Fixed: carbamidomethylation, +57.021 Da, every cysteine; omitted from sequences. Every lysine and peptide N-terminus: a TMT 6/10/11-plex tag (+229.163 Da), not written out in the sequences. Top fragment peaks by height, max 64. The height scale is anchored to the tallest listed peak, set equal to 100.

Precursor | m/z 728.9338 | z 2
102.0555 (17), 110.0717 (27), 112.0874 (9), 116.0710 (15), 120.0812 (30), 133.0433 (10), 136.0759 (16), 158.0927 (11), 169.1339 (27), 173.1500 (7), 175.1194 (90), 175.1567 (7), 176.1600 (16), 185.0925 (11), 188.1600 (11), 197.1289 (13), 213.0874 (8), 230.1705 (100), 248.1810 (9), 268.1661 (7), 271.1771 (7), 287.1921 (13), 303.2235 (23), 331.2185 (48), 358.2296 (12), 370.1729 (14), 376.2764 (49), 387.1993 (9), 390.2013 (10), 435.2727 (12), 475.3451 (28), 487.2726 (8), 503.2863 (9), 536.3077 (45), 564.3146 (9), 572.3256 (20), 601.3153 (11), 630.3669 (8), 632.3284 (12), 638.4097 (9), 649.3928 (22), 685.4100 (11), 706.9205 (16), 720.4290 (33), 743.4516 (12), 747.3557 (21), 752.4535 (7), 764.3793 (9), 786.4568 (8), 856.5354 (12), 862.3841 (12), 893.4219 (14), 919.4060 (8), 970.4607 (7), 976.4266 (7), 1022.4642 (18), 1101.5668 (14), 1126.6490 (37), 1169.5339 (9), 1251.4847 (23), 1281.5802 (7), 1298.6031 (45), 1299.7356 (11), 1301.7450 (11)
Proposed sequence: TPTTILLTPDR
P(correct): 0.99
Mods: only the fixed ones; Elemental formula: C62[13C]4H114N15[15N]O20; Calculated mass: 1455.8500 Da; Mass error: +2.1 ppm; Intensity explained: 32%; Cleavages seen: 6 of 10; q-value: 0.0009; Organism: Oreochromis niloticus; Observed mass: 1455.853 Da; Residues the ladder does not order: P2-T4, L7-T8, P9-D10
Marked peaks: 175.1194 -> y1 | 387.1993 -> y3 | 1126.6490 -> y10 | 331.2185 -> b1 | 630.3669 -> b4 | 743.4516 -> b5 | 856.5354 -> b6 | 158.0927 -> y1-NH3 | 370.1729 -> y3-NH3 | 303.2235 -> a1 | 112.0874 -> R-NH3 immonium | 230.1705 -> cleaved tag

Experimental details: The sample under study is from Oreochromis niloticus niloticus. The sample: fraction: 5. Digestion protease: trypsin. Recorded with HCD fragmentation (instrument: Q Exactive).